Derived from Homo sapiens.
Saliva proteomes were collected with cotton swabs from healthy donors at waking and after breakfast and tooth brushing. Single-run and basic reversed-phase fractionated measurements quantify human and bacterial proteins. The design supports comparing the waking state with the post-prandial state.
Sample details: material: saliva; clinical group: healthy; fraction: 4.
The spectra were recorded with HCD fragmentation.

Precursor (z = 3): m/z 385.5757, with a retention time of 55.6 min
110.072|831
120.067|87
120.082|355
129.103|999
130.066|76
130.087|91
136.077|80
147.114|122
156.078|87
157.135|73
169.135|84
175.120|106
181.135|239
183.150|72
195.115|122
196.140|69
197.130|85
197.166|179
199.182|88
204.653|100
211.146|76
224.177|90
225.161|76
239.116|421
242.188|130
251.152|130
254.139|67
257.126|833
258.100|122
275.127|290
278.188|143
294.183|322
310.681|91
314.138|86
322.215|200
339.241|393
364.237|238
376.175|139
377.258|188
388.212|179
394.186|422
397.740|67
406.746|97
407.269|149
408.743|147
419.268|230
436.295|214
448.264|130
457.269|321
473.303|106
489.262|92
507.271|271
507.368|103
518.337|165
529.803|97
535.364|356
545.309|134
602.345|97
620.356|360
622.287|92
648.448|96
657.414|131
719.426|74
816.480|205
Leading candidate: KLPPVLLHHT
How sure: 0.99
Calculated monoisotopic mass: 1153.6972 Da | Bond coverage: 8 of 9 | Order not fixed by the main ion series: K1-L2
What each peak is: 110.072: imm H, 120.067: y1, 169.135: int(PV-CO), 183.150: int(LP-CO), 195.115: int(PP), 197.130: int(PV), 211.146: int(LP), 224.177: b2-H2O, 225.161: b2-NH3, 239.116: y2-H2O, 242.188: b2, 251.152: int(LH), 254.139: y4 2+, 257.126: y2, 275.127: int(HH), 294.183: int(PPV), 310.681: y5 2+, 322.215: b3-NH3, 339.241: b3, 364.237: int(LLH), 376.175: y3-H2O, 388.212: int(LHH), 394.186: y3, 407.269: int(LPPV), 408.743: y7 2+, 419.268: b4-NH3, 436.295: b4, 448.264: y8-H2O 2+, 457.269: y8 2+, 489.262: y4-H2O, 507.271: y4, 507.368: a5, 535.364: b5, 602.345: y5-H2O, 620.356: y5, 648.448: b6, 657.414: int(PPVLLH), 719.426: y6, 816.480: y7